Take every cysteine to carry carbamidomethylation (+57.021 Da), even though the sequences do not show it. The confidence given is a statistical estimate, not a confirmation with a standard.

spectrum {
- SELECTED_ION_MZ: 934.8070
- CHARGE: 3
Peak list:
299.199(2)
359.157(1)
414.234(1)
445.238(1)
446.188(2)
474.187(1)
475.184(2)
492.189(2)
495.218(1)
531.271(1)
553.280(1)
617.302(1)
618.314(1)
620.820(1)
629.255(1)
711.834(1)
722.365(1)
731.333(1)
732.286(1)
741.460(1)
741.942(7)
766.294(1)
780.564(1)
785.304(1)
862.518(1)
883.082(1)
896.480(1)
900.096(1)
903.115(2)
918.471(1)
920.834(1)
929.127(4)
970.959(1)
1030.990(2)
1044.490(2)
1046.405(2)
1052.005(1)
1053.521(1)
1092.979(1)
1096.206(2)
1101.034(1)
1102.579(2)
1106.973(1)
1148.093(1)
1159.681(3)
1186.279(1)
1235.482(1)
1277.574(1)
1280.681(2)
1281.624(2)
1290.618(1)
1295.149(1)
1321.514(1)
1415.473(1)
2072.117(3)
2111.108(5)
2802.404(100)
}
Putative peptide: DKDDQEWESTSPPKPTVFISGVIAR
Assignment confidence: 0.90
Also possible: n/a
Molecular formula: C124H192N32O42
Theoretical neutral mass: 2801.3872 Da
Cleavages seen: 9 of 24
Source protein: Death-associated protein 1 (Dap, Q91XC8)
Protein positions: 41-65
Measured neutral mass: 2801.399 Da
Ions assigned:
mz,ion
862.518,y8
1159.681,y11
741.460,y14 2+
2072.117,y19
359.157,b3
474.187,b4
1046.405,b8
1321.514,b11
970.959,b17 2+
1044.490,b18 2+
1101.034,b19 2+
446.188,a4
929.127,precursor-NH3 3+
2802.404,precursor

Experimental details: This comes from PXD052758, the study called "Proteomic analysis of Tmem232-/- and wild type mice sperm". Sample origin: Mus musculus. Digestion: trypsin. Instrument | timsTOF Pro. Processing: isotope clusters collapsed and converted to charge 1; other peaks left as measured.